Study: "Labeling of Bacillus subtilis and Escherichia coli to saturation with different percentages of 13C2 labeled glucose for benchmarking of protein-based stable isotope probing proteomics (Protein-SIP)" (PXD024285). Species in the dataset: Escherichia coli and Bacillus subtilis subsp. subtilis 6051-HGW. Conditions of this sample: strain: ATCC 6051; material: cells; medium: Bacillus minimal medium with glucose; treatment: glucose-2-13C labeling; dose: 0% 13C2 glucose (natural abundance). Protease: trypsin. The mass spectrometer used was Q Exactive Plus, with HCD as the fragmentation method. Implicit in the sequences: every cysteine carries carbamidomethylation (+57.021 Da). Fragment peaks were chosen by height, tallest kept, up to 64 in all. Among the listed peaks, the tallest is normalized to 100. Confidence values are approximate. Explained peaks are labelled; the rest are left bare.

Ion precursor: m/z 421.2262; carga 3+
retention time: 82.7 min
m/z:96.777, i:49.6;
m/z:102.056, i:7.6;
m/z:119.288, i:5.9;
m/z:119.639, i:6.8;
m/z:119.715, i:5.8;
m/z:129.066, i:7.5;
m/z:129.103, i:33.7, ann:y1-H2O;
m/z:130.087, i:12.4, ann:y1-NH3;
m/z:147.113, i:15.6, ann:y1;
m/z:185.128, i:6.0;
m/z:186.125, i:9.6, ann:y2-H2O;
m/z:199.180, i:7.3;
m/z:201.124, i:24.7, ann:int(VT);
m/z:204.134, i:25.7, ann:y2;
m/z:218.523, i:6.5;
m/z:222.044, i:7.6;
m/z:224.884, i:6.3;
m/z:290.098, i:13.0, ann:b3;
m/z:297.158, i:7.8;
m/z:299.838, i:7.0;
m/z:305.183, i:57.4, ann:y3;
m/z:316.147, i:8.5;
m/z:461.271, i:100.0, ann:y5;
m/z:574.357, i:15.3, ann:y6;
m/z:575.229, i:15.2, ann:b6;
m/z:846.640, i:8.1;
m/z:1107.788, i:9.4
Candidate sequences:
1. SSDLGDLIGVTGK, 99%
PTMs: none
Matched intensity: 67%
Backbone bonds with an ion: 7 of 12
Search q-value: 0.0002
Measured neutral mass: 1260.657 Da